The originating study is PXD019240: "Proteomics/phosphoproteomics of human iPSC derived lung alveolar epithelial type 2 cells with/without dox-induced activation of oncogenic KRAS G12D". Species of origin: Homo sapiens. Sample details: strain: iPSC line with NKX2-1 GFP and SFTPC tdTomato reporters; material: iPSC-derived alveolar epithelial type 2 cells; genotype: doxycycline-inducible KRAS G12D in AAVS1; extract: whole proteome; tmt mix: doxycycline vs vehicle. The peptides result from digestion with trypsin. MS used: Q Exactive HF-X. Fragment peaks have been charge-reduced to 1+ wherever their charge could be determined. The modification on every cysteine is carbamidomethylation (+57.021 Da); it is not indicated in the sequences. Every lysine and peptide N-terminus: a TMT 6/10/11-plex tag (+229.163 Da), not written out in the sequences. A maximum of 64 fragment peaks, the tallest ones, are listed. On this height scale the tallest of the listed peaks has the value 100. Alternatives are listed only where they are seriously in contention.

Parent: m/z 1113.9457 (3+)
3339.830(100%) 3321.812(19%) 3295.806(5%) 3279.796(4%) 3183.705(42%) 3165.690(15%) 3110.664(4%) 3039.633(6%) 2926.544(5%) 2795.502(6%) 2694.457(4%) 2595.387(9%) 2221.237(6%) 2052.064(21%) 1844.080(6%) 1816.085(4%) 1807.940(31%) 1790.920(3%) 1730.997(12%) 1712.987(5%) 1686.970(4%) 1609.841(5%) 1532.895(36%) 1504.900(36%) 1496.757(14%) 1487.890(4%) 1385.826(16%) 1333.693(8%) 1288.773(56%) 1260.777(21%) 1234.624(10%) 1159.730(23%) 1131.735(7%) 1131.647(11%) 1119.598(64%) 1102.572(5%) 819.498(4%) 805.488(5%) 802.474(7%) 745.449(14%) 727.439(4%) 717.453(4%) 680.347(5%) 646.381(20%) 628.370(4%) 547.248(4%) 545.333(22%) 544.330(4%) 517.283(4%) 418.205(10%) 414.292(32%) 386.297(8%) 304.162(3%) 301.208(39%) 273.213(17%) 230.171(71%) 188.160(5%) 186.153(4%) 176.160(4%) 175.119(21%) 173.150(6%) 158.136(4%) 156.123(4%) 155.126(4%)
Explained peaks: y1 (175.119), y2 (304.162), y3 (418.205), y4 (547.248), y7 (1119.598), y8 (1234.624), y9 (1333.693), y10 (1496.757), y11 (1609.841), y13 (1807.940), y15 (2052.064), y18 (2595.387), y19 (2694.457), y20 (2795.502), y21 (2926.544), y22 (3039.633), b1 (301.208), b2 (414.292), b3 (545.333), b4 (646.381), b5 (745.449), b6 (802.474), b7 (1159.730), b8 (1288.773), b9 (1385.826), b10 (1532.895), b12 (1730.997), b13 (1844.080), b16 (2221.237), b22 (3165.690), y7-NH3 (1102.572), y13-NH3 (1790.920), b4-H2O (628.370), b5-H2O (727.439), b12-H2O (1712.987), a1 (273.213), a2 (386.297), a5 (717.453), a7 (1131.735), a8 (1260.777), a10 (1504.900), a13 (1816.085), p (3339.830), internal GKE (544.330), cleaved tag (230.171)
Candidate sequences:
1. ALMTVGKEPFPTIYVDSQKENER (firm, 99%)
Mods: only the fixed ones
Molecular formula: C141[13C]12H246N33[15N]3O44S
Share of listed intensity explained: 85%
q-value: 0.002
Neutral mass: 3338.815 Da
Residues whose order the peaks leave open: P11-T12, S17-K19